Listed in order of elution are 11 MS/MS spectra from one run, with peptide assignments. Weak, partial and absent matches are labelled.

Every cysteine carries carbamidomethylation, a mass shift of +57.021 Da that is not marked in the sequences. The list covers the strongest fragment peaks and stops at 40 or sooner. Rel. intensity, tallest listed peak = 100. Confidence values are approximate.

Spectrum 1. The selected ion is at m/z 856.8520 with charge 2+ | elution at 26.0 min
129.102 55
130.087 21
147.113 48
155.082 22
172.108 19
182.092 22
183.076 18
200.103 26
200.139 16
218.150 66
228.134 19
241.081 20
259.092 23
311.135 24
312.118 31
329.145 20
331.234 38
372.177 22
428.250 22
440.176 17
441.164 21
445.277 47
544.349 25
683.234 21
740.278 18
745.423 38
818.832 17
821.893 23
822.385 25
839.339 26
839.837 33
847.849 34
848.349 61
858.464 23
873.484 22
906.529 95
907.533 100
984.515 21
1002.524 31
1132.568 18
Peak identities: 147.113 -> y1 +K, 218.150 -> y2 +A, 331.234 -> y3 +L, 445.277 -> y4 +N, 544.349 -> y5 +V, 745.423 -> y7 +SN, 873.484 -> y8 +Q, 1002.524 -> y9 +E, 200.103 -> b2 +QA, 329.145 -> b3 +E, 129.102 -> y1-H2O, 130.087 -> y1-NH3, 200.139 -> y2-H2O, 428.250 -> y4-NH3, 984.515 -> y9-H2O, 182.092 -> b2-H2O, 183.076 -> b2-NH3, 311.135 -> b3-H2O, 312.118 -> b3-NH3, 172.108 -> a2, 847.849 -> p-H2O++, 848.349 -> p-NH3++, 228.134 -> internal-NL, 241.081 -> internal-EE-H2O, 259.092 -> internal-EE
Rank 1: QAEEAEEQSNVNLAK + an iron(III) ion in place of three protons (+52.911 Da) (site open) - 90%
Neutral mass: 1711.689 Da

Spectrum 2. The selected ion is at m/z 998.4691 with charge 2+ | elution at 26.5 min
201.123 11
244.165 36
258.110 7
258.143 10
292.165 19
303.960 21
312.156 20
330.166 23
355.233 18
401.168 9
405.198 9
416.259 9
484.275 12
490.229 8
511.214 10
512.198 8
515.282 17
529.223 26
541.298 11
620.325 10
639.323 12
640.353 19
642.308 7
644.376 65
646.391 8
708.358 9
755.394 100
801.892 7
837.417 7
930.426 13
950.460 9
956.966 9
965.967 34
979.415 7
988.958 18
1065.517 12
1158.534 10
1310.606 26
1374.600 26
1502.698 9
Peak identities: 405.198 -> y3 +EEK, 620.325 -> y5 +SK, 930.426 -> y7 +YM(ox), 1158.534 -> y9 +LD, 1374.600 -> y11 +SE, 1502.698 -> y12 +K, 201.123 -> b2 +LS, 330.166 -> b3 +E, 708.358 -> b6 +YKS, 1065.517 -> b9 +ELD, 258.143 -> y2-H2O, 515.282 -> y4-H2O, 1310.606 -> y11-CH4SO, 312.156 -> b3-H2O, 965.967 -> p-CH4SO++, 988.958 -> p-H2O++
Rank 1: LSEYKSELDYM(ox)SKEEK selected as M+1 - 99%
Chemical formula: C86H135N19O33S
Share of listed intensity explained: 37%
Neutral mass: 1994.924 Da (M+1 peak)

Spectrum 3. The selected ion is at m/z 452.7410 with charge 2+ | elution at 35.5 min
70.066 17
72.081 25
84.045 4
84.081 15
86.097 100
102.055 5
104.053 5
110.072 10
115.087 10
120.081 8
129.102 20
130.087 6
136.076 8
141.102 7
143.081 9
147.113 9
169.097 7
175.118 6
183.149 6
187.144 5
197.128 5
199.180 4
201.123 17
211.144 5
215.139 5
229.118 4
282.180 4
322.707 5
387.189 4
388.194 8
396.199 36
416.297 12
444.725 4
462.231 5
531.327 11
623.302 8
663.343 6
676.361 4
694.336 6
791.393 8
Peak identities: 623.302 -> y5, 694.336 -> y6 +A, 791.393 -> y7 +P, 396.199 -> y7++, 211.144 -> b2 +LP, 282.180 -> b3 +A, 387.189 -> b7++, 183.149 -> a2, 141.102 -> internal-PA-CO, 169.097 -> internal-PA, 70.066 -> immonium P, 84.081 -> immonium K-NH3, 86.097 -> immonium L/I
Rank 1: LPAPDEKI + a sodium ion in place of a proton (+21.982 Da) (site open) - 90%
Neutral mass: 903.467 Da

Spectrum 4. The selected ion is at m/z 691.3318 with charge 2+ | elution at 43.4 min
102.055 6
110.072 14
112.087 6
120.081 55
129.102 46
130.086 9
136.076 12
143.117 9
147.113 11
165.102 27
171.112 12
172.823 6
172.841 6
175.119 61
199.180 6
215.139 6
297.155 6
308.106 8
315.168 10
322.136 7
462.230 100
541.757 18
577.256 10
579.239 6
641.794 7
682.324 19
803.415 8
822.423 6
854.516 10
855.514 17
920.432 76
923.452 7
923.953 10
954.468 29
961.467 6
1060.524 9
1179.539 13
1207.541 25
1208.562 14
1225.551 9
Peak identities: 175.119 -> y1 +R, 462.230 -> y4 +ASE, 577.256 -> y5 +D, 541.757 -> y9++, 641.794 -> y11++ +AE, 171.112 -> b2 +VA, 579.239 -> b5 +EQE(na), 920.432 -> b8 +LLD, 1207.541 -> b11 +ASE, 143.117 -> a2, 682.324 -> p-H2O++, 102.055 -> immonium E, 112.087 -> immonium R-NH3
Rank 1: VAEQELLDASER with a sodium ion in place of a proton (+21.982 Da) (unlocalised) - 90%
Neutral mass: 1380.649 Da

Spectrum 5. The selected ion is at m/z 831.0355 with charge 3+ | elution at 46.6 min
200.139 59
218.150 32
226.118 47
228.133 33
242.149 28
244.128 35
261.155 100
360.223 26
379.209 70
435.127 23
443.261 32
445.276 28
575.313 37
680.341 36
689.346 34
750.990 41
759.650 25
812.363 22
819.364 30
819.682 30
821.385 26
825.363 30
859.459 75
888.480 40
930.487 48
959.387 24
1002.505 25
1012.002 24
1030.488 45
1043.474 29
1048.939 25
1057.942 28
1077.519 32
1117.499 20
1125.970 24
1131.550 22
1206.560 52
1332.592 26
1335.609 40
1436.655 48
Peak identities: 261.155 -> y2 +NK, 360.223 -> y3 +V, 575.313 -> y5 +SQ, 888.480 -> y8 +IAE, 680.341 -> y12++, 242.149 -> b2 +IQ, 379.209 -> b3 +H, 244.128 -> y2-NH3, 825.363 -> p-NH3+++
Rank 1: IQHELEEAEERADIAESQVNK plus an iron(III) ion in place of three protons (+52.911 Da), site not determined - 20%; alternatively LQHELEEAEERADIAESQVNK, carrying an iron(III) ion in place of three protons (+52.911 Da) at an undetermined site - 20%
Leucine and isoleucine cannot be told apart here.
Neutral mass: 2490.085 Da

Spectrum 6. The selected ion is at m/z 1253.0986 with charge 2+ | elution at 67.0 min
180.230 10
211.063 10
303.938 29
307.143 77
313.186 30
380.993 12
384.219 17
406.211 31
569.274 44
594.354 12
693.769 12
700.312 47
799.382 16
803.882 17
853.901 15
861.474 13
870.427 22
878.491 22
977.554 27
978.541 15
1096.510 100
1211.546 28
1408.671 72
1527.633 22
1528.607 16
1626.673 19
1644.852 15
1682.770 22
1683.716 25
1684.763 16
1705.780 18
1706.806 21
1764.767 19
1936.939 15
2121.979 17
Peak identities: 307.143 -> y2 +CK, 406.211 -> y3 +V, 569.274 -> y4 +Y, 700.312 -> y5 +M, 799.382 -> y6 +V, 870.427 -> y7 +A, 1096.510 -> y9 +PE, 1211.546 -> y10 +D, 1528.607 -> y13 +N(deam)SD, 1764.767 -> y15 +HV, 2121.979 -> y18 +PIF, 313.186 -> b3 +VVN, 384.219 -> b4 +A, 594.354 -> b6 +PI, 878.491 -> b8 +FH, 977.554 -> b9 +V, 1706.806 -> b16, 853.901 -> b16++, 1936.939 -> b18 +VM, 861.474 -> b8-NH3
Rank 1: VVNAPIFHVN(deam)SDDPEAVMYVCK - 50%; alternatively VVNAPIFHVNSDDPEAVMYVCK selected as M+1 - 40%
A deamidated peptide is hard to tell from a heavier isotope of the unmodified one.
Neutral mass: 2504.183 Da

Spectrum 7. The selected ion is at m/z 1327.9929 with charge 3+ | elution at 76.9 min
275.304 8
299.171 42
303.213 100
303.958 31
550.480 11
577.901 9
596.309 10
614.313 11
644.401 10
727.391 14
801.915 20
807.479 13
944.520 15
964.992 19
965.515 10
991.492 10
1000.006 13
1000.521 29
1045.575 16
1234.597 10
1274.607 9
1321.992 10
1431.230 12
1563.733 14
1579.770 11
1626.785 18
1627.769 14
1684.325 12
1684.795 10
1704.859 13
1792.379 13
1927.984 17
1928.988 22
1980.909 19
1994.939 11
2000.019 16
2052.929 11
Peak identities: 303.213 -> y2 +KR, 644.401 -> y5 +IID, 807.479 -> y6 +Y, 944.520 -> y7 +H, 1045.575 -> y8 +T, 801.915 -> y14++, 1927.984 -> y17 +PLD, 1000.006 -> y18++ +A, 1626.785 -> y28++, 299.171 -> b3 +NLA, 614.313 -> b6 +VTD, 727.391 -> b7 +I, 1980.909 -> b17, 1274.607 -> b23++, 991.492 -> y18-NH3++, 596.309 -> b6-H2O, 1928.988 -> y17 13C
Rank 1: NLAVTDIKAESCYLTWDAPLDNGGSEITHYIIDKR selected as M+3 - 90%
Chemical formula: C175H272N46O58S
Share of listed intensity explained: 57%
Neutral mass: 3980.957 Da (M+3 peak)

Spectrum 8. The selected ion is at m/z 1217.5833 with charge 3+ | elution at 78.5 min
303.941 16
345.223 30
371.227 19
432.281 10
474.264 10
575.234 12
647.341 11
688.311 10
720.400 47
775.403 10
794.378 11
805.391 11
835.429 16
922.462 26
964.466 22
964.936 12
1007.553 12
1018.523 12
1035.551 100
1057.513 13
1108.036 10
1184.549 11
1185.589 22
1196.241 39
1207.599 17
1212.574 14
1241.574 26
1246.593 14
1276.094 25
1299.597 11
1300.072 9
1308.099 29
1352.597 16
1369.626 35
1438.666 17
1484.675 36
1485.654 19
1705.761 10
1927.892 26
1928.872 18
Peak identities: 345.223 -> y3 +GLR, 474.264 -> y4 +E, 720.400 -> y6 +FV, 835.429 -> y7 +D, 964.466 -> y8 +E, 1184.549 -> y10 +GY, 1241.574 -> y11 +G, 1369.626 -> y12 +Q, 1484.675 -> y13 +D, 1927.892 -> y17, 1308.099 -> y23++, 371.227 -> b3 +KIE, 647.341 -> b5 +FE, 775.403 -> b6 +Q, 922.462 -> b7 +F, 1035.551 -> b8 +L, 805.391 -> b13++, 1352.597 -> y12-NH3, 1276.094 -> y23-CH4SO++, 1299.597 -> y23-NH3++, 1018.523 -> b8-NH3, 1246.593 -> b10-NH3, 1007.553 -> a8, 575.234 -> internal-PMM(ox)QA, 688.311 -> internal-PMM(ox)QAI
Rank 1: KIEFEQFLPMM(ox)QAISNNKDQGGYEDFVEGLR selected as M+1 - 65%; alternatively KIEFEQFLPM(ox)MQAISN(deam)NKDQGGYEDFVEGLR - 10%; alternatively KIEFEQFLPMM(ox)QAISN(deam)NKDQGGYEDFVEGLR - 5%
Neutral mass: 3649.728 Da (M+1 peak)

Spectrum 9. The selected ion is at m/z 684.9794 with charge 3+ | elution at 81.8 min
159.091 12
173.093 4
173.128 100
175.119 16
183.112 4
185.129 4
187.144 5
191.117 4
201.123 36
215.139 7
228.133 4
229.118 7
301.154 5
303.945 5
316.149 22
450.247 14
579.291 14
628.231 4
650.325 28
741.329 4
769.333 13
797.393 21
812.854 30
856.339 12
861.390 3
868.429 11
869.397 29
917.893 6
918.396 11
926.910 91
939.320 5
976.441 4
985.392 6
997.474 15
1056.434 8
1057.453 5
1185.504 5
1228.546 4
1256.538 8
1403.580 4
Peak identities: 175.119 -> y1 +R, 450.247 -> y3 +FQ, 579.291 -> y4 +E, 650.325 -> y5 +A, 797.393 -> y6 +F, 868.429 -> y7 +A, 997.474 -> y8 +E, 769.333 -> y13++, 812.854 -> y14++ +S, 869.397 -> y15++ +L, 926.910 -> y16++ +D, 976.441 -> y17++ +V, 201.123 -> b2 +TV, 316.149 -> b3 +D, 1185.504 -> b11, 1256.538 -> b12 +A, 918.396 -> y16-NH3++, 183.112 -> b2-H2O, 173.128 -> a2, 1228.546 -> a12, 229.118 -> internal-DL
Rank 1: TVDLSGQAFDEAFAEFQR + a sodium ion in place of a proton (+21.982 Da) (site open) - 90%
Neutral mass: 2051.916 Da

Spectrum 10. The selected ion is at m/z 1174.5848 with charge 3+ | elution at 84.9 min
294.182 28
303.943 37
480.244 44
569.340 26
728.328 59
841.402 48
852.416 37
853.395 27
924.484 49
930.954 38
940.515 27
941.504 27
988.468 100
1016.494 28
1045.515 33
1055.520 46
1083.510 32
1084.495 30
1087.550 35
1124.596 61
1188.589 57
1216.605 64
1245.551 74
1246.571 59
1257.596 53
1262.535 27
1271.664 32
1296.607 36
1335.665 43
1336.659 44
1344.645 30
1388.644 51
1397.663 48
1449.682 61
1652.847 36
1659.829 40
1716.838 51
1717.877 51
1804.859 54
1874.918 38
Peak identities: 480.244 -> y4, 728.328 -> y6 +TM(ox), 841.402 -> y7 +L, 988.468 -> y8 +F, 1087.550 -> y9 +V, 1188.589 -> y10 +T, 1335.665 -> y11 +F, 1449.682 -> y12 +N, 1659.829 -> y14 +PI, 1874.918 -> y17 +ASG, 569.340 -> b5, 940.515 -> b8 +EEL, 1055.520 -> b9 +D, 1257.596 -> b11 +AM, 1388.644 -> b12 +M, 1716.838 -> b15 +KEA, 930.954 -> b17++ +SG, 1124.596 -> y10-CH4SO, 1271.664 -> y11-CH4SO, 1084.495 -> b20-NH3++, 1336.659 -> y11 13C
Rank 1: LNVKNEELDAMMKEASGPINFTVFLTM(ox)FGEK selected as M+2 - 98%
Chemical formula: C156H247N37O49S3
Share of listed intensity explained: 56%
Neutral mass: 3520.733 Da (M+2 peak)

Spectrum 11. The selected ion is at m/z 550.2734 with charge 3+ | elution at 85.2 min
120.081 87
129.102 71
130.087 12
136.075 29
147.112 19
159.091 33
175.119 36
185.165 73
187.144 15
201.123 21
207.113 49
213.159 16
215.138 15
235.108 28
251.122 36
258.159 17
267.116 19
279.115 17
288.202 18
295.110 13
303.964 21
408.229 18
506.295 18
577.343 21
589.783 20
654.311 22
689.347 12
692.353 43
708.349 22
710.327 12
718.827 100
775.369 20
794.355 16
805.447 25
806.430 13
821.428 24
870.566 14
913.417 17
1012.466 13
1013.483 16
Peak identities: 175.119 -> y1 +R, 577.343 -> y5, 589.783 -> y10++, 654.311 -> y11++ +E, 718.827 -> y12++ +E, 775.369 -> y13++ +I, 213.159 -> b2 +VI, 794.355 -> b7, 185.165 -> a2, 120.081 -> immonium F
Rank 1: VIEEVSDMFAFIAR + a sodium ion in place of a proton (+21.982 Da) (site open) - 90%
Neutral mass: 1647.798 Da

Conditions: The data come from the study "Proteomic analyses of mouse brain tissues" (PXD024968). Organism(s): Mus musculus. Protease for the digest: trypsin. The spectra come from Q Exactive HF, and fragmentation was by HCD.